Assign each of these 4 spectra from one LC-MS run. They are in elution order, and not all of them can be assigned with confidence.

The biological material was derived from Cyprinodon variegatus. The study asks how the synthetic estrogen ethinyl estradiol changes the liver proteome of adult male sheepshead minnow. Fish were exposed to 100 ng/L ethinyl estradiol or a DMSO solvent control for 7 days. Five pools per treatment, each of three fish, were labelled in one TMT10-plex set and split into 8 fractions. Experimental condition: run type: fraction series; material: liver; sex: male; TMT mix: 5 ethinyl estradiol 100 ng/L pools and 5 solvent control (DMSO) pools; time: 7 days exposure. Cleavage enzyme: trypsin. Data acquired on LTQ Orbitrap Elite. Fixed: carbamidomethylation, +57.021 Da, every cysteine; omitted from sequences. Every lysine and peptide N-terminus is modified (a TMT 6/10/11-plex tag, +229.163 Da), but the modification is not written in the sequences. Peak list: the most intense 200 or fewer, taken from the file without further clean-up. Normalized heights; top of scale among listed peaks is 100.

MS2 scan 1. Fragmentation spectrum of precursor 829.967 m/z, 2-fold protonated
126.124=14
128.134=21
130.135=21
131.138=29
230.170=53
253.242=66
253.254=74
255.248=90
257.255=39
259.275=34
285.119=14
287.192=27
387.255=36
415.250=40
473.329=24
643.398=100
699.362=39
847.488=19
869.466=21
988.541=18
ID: GQP[+15.9949]GNIGFP[+15.9949]GPK
Chance of being right: 0.70
Other candidates: something else (prob. 0.30)
Fragment matches:
643.398,y4
230.170,cleaved tag
415.250,b2
699.362,b5
387.255,a2
131.138,reporter
287.192,b1
473.329,y2
869.466,b7
128.134,reporter
130.135,reporter
847.488,y6
285.119,int(P[+15.9949]GN)
126.124,reporter

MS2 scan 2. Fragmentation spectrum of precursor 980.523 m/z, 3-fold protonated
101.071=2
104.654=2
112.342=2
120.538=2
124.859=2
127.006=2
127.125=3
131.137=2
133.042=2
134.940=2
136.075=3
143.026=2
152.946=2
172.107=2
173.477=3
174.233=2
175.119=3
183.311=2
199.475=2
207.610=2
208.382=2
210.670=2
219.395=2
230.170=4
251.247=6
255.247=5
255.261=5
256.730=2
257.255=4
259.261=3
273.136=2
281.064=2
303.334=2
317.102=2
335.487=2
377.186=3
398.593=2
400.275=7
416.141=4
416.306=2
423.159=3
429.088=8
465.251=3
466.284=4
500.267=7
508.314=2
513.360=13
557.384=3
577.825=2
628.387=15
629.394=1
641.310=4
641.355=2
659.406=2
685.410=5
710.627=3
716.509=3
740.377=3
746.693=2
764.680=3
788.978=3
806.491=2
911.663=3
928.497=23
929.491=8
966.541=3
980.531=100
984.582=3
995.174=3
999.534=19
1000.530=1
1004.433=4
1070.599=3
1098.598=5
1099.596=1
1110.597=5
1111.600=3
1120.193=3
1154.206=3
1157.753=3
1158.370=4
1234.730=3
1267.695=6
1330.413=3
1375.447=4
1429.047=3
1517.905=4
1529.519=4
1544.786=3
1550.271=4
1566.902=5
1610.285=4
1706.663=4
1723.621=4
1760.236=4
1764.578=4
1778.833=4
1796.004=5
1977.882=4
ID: GILN[+0.9840]GQDAVQAVNYGVSGILVSNHGAR
Chance of being right: 0.90
Elemental formula: C124[13C]4H208N37[15N]O41
Matched intensity: 28%
Bonds covered: 12 of 26
Fragment matches:
928.497,b7
999.534,b8
628.387,b4
513.360,b3
400.275,b2
1098.598,b9
1110.597,y11
685.410,b5
641.310,y6
230.170,cleaved tag
416.141,int(N[+0.9840]GQD)
1070.599,a9
127.125,reporter
175.119,y1
740.377,y7
1111.600,y11 iso1
136.075,Y immonium
966.541,y9
131.137,reporter
101.071,Q immonium
1099.596,b9 iso1
1000.530,b8 iso1
629.394,b4 iso1

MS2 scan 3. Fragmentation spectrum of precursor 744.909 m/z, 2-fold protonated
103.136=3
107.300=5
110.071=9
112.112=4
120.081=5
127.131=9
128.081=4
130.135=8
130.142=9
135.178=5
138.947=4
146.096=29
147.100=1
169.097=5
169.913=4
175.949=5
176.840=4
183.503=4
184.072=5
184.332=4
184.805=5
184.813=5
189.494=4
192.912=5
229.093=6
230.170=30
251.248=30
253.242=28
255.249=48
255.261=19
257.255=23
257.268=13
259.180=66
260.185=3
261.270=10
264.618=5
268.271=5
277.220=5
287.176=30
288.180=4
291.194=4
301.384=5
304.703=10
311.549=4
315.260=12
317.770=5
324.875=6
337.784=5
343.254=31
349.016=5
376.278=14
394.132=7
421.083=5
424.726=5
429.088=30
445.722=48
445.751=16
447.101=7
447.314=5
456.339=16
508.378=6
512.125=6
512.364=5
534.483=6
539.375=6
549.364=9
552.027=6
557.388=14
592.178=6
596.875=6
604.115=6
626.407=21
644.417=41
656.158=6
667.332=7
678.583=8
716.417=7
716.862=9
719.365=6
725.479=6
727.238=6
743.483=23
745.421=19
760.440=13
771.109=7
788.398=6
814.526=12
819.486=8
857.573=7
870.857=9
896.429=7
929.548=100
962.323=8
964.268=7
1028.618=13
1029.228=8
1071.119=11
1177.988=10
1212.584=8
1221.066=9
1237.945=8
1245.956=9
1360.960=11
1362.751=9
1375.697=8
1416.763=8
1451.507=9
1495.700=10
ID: LITSVADVVNND
Chance of being right: 0.99
Elemental formula: C61[13C]4H110N15[15N]O23
Matched intensity: 26%
Bonds covered: 7 of 11
Fragment matches:
929.548,b7
644.417,b4
343.254,b1
230.170,cleaved tag
626.407,b4-H2O
456.339,b2
557.388,b3
1028.618,b8
315.260,a1
814.526,b6
130.142,reporter
127.131,reporter
130.135,reporter
725.479,b5-H2O
539.375,b3-H2O

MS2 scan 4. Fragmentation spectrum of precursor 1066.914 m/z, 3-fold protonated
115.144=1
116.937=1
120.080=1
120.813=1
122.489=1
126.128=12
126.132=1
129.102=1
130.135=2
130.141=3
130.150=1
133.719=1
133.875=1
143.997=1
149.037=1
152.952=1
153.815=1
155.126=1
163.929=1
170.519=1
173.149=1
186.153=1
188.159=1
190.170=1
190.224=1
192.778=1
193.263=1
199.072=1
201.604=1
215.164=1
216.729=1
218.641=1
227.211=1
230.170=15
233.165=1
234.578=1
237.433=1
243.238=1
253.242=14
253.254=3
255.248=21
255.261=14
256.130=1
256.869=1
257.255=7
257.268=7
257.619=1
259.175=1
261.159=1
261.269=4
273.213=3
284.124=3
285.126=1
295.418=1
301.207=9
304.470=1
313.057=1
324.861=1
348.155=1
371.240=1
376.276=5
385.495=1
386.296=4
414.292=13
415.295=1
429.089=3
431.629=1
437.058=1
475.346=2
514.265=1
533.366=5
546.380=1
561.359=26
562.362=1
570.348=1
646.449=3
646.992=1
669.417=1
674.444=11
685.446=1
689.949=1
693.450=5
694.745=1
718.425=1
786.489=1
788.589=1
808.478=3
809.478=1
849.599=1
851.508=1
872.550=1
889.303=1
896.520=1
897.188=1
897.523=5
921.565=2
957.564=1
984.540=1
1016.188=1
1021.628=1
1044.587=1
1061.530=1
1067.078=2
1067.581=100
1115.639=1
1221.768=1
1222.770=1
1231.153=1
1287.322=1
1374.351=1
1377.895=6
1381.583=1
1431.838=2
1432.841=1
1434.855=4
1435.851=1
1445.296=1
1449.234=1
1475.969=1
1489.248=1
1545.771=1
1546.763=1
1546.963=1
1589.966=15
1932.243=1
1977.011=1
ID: ALFIPADMSSESEPDKVIDFAVK picked at isotope +2
Chance of being right: 0.90
Elemental formula: C137[13C]12H237N28[15N]3O43S
Matched intensity: 41%
Bonds covered: 13 of 22
Fragment matches:
561.359,b3
1589.966,y10
230.170,cleaved tag
414.292,b2
126.128,reporter
674.444,b4
301.207,b1
1377.895,y8
693.450,y4
897.523,int(PDKVID)
376.276,y1
533.366,a3
386.296,a2
808.478,y5
130.141,reporter
284.124,int(PAD)
646.449,a4
273.213,a1
475.346,y2
921.565,y6
130.135,reporter
957.564,b7
546.380,y3
669.417,int(PDKV)
685.446,int(DKVI)
570.348,int(PDK)
261.159,int(LF)
120.080,F immonium
786.489,y10-H2O++
233.165,int(LF-CO)
126.132,reporter
562.362,b3 iso1
809.478,y5 iso1
415.295,b2 iso1
285.126,int(PAD) iso1